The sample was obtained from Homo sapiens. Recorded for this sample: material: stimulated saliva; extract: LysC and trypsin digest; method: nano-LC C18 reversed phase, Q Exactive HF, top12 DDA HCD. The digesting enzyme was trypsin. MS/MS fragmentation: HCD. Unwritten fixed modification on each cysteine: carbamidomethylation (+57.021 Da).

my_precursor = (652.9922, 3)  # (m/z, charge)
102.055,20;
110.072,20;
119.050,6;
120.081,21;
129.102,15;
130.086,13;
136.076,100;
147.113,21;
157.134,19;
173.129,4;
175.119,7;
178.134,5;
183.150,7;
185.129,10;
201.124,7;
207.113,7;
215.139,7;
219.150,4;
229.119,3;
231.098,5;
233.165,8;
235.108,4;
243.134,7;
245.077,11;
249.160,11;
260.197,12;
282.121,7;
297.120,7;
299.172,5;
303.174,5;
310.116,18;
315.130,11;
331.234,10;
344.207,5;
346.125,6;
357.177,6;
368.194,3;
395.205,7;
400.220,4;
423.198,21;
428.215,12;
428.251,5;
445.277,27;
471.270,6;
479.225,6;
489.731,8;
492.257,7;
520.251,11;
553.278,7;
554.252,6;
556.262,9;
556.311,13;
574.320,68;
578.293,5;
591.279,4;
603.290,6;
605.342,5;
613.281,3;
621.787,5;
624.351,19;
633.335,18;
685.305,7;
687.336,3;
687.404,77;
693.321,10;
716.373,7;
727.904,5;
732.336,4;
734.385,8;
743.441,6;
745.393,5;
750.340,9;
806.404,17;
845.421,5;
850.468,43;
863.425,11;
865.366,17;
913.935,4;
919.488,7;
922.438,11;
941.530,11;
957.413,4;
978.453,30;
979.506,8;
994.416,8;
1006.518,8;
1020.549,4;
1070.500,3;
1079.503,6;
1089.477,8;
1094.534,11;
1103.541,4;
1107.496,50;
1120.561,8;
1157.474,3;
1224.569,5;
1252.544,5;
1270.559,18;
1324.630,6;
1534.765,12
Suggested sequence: LN(+0.98)GHPITEDEYLENALK
Chance of being right: 80%
Lower-ranked matches: LDGHPITEDEYLENALK 20%
Peak identities under the best match:
m/z 102.055: immonium E
m/z 110.072: immonium H
m/z 129.102: y1-H2O
m/z 130.086: y1-NH3
m/z 136.076: immonium Y
m/z 147.113: y1
m/z 157.134: internal AL-CO
m/z 185.129: internal AL
m/z 201.124: a2
m/z 215.139: internal IT
m/z 229.119: b2
m/z 231.098: internal TE
m/z 243.134: internal LE
m/z 245.077: internal ED
m/z 260.197: y2
m/z 297.120: internal ENA-H2O
m/z 299.172: internal NAL
m/z 310.116: internal N(+0.98)GH
m/z 315.130: internal ENA
m/z 331.234: y3
m/z 344.207: y6++
m/z 346.125: internal TED
m/z 357.177: internal LEN
m/z 395.205: a4
m/z 423.198: b4
m/z 428.215: internal LENA
m/z 428.251: y4-NH3
m/z 445.277: y4
m/z 489.731: b9++
m/z 492.257: a5
m/z 520.251: b5
m/z 554.252: b10++
m/z 556.262: internal PITED
m/z 556.311: y5-H2O
m/z 574.320: y5
m/z 603.290: y10-H2O++
m/z 605.342: a6
m/z 633.335: b6
m/z 685.305: internal PITEDE
m/z 687.404: y6
m/z 716.373: b7-H2O
m/z 734.385: b7
m/z 845.421: b8-H2O
m/z 850.468: y7
m/z 863.425: b8
m/z 913.935: y16-NH3++
m/z 922.438: y16++
m/z 978.453: b9
m/z 979.506: y8
m/z 1079.503: a10
m/z 1089.477: b10-H2O
m/z 1094.534: y9
m/z 1107.496: b10
m/z 1252.544: b11-H2O
m/z 1270.559: b11
m/z 1324.630: y11
m/z 1534.765: y13